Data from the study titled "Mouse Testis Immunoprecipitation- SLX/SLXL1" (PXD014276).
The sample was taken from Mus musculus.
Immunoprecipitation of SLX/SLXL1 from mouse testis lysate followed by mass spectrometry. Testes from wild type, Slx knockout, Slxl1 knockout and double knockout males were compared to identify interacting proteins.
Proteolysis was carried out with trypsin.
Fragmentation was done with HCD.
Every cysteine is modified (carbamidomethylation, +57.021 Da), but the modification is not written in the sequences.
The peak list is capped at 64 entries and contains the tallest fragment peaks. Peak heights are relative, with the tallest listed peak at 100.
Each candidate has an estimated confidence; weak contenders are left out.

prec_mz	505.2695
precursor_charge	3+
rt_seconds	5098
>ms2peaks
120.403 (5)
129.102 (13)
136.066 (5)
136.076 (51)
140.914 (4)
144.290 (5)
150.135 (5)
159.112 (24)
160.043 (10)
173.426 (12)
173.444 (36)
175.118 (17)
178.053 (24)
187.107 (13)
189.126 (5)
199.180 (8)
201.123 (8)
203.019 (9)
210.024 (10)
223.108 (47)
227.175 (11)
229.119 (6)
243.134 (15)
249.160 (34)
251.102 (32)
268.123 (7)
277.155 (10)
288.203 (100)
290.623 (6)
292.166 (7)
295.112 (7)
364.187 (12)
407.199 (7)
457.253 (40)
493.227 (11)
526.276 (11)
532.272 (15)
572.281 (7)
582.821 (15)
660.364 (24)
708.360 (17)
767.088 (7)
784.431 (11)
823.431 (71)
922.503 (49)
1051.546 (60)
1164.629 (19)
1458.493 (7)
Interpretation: VSYIEVYKEDLR (0.99)
Formula: C69H108N16O22
Theoretical neutral mass: 1512.7824 Da
Precursor error: +2.8 ppm
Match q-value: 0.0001
Observed mass: 1512.787 Da
Order not fixed by the main ion series: V1-S2, E9-D10
Assignments: {"immonium Y": 136.08, "a2": 159.11, "y1": 175.12, "b2": 187.11, "int. EV-CO": 201.12, "int. SY-CO": 223.11, "int. EV": 229.12, "int. IE": 243.13, "int. YI-CO": 249.16, "int. SY": 251.10, "int. YI": 277.16, "y2": 288.20, "int. YK": 292.17, "int. SYI": 364.19, "int. SYIE": 493.23, "y8++": 526.28, "y4": 532.27, "y9++": 582.82, "y5": 660.36, "y6": 823.43, "y7": 922.50, "y8": 1051.55, "y9": 1164.63}